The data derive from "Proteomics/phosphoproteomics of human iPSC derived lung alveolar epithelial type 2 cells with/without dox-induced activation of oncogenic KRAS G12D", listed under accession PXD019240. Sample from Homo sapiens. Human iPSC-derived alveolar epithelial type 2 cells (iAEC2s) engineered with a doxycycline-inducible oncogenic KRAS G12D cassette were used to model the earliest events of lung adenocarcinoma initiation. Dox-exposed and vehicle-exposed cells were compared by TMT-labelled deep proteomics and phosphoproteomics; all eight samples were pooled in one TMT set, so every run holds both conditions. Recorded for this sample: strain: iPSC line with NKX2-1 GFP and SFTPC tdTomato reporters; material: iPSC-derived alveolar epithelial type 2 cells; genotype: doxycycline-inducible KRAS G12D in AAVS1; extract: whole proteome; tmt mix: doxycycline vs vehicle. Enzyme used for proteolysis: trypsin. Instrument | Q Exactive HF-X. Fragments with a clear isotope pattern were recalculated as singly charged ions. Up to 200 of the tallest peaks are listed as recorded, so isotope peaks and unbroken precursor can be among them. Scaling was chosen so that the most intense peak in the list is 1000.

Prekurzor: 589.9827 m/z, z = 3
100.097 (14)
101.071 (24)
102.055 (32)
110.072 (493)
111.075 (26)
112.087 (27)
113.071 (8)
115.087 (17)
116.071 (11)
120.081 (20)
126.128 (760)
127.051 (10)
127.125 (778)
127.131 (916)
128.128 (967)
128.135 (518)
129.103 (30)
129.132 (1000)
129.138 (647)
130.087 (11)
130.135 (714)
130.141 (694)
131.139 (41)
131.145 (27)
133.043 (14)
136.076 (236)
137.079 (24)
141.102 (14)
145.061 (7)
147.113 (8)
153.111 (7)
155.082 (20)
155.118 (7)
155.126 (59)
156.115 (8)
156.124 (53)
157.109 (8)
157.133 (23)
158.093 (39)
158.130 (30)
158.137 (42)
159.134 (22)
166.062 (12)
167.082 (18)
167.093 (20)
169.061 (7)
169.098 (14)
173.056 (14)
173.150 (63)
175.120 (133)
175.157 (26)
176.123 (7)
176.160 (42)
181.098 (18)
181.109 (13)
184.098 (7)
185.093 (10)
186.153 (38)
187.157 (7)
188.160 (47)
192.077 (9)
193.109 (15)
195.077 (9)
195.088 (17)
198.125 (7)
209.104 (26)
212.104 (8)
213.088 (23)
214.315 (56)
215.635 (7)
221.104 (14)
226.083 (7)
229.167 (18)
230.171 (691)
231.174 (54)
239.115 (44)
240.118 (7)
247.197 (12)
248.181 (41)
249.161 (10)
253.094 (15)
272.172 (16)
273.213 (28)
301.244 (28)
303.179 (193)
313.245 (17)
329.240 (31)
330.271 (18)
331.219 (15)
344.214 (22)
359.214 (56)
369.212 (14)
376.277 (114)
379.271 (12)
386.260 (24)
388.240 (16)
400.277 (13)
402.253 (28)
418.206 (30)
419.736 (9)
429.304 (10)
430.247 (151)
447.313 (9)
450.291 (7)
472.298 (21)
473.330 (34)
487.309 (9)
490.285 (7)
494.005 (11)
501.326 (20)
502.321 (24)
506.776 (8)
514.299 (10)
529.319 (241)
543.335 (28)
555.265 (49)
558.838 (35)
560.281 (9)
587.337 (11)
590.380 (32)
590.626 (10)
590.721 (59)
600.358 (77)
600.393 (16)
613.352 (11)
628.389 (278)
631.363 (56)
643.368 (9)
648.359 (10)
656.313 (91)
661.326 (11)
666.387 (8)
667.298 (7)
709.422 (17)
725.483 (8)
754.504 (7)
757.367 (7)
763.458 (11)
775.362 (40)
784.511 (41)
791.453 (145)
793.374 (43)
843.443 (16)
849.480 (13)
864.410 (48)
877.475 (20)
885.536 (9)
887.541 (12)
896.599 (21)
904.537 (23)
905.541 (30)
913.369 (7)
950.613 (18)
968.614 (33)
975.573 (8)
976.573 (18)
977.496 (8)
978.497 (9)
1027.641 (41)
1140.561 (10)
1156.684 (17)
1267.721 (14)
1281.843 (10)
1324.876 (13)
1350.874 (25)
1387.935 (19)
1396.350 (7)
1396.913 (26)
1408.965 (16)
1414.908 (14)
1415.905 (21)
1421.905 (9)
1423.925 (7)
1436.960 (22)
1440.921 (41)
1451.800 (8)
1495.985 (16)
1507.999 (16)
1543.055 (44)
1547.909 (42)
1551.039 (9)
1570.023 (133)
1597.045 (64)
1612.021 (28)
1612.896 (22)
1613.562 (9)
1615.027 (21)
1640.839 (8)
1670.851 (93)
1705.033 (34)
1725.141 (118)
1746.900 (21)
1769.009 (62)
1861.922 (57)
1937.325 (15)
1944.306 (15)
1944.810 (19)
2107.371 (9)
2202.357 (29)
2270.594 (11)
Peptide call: (+229.16)-EAVVYLAHTHDGAR
Confidence in the match: 99%
Modified residues: a TMT 6/10/11-plex tag on the N-terminus; Elemental formula: C75[13C]4H123N22[15N]O23; Calculated monoisotopic mass: 1766.9267 Da; Mass error: -0.2 ppm; Intensity explained: 76%; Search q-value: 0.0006; From protein: Pumilio homolog 3 (PUM3, Q15397); Protein positions: 353-366; Neutral mass: 1766.926 Da; Order not shown by the fragments: G12-A13
Marked peaks:
129.13	reporter
128.13	reporter
127.13	reporter
127.13	reporter
126.13	reporter
130.14	reporter
130.14	reporter
230.17	whole tag
129.14	reporter
128.14	reporter
110.07	imm H
628.39	b4
529.32	b3
136.08	imm Y
303.18	y3
430.25	b2
791.45	b5
175.12	y1
656.31	y6
359.21	b1
231.17	whole tag M+1
555.27	y5
864.41	y8
239.12	internal-HT
793.37	y7
131.14	reporter
775.36	y7-H2O
158.09	y1-NH3
102.06	imm E
418.21	y4
402.25	a2
131.15	reporter
112.09	imm R-NH3
209.10	internal-AH
111.08	imm H M+1
137.08	imm Y M+1
904.54	b6
501.33	a3
600.39	a4
253.09	internal-HD
331.22	a1
221.10	internal-HT-H2O
173.06	internal-DG
181.11	internal-AH-CO
763.46	a5
1140.56	y10
978.50	y9 M+1
977.50	y9
157.11	y1-H2O
975.57	b7
176.12	y1 M+1
240.12	internal-HT M+1
145.06	internal-DG-CO